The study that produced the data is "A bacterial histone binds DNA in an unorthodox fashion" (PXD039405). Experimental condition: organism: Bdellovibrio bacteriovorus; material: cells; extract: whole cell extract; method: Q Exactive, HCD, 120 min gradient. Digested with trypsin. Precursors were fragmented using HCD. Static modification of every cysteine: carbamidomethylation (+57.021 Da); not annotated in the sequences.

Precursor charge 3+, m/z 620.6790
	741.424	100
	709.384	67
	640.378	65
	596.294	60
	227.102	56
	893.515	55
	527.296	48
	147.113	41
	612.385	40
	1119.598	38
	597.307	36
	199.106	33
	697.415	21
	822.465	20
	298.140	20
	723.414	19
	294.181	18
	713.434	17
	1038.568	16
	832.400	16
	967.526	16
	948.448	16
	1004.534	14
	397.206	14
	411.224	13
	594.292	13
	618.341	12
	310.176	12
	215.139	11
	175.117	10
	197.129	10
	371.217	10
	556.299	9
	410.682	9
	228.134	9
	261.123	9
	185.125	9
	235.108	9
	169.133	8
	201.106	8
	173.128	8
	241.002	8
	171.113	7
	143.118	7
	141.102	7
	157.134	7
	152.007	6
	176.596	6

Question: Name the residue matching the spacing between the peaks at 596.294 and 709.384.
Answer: The spacing comes out at 113.090. That corresponds to leucine or isoleucine (L/I), residue mass 113.084.

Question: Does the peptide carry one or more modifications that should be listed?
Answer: None.

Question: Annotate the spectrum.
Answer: int LG-CO (143.118), y_1 (147.113), int LG (171.113), int IT-H2O (197.129), y_3 2+ (199.106), int IT (215.139), int PE (227.102), int PEA (298.140), y_2 (310.176), b_7 2+ (371.217), y_3 (397.206), b_8-NH3 2+ (411.224), b_5 (527.296), y_5 (596.294), a_6 (612.385), b_6 (640.378), y_6 (709.384), a_7 (713.434), b_7-H2O (723.414), b_7 (741.424), y_7 (822.465), y_8 (893.515), b_9 (967.526), y_9-H2O (1004.534), b_10 (1038.568), y_10 (1119.598)

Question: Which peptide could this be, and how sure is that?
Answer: ARELGITPEALIAQSYK, probability 99%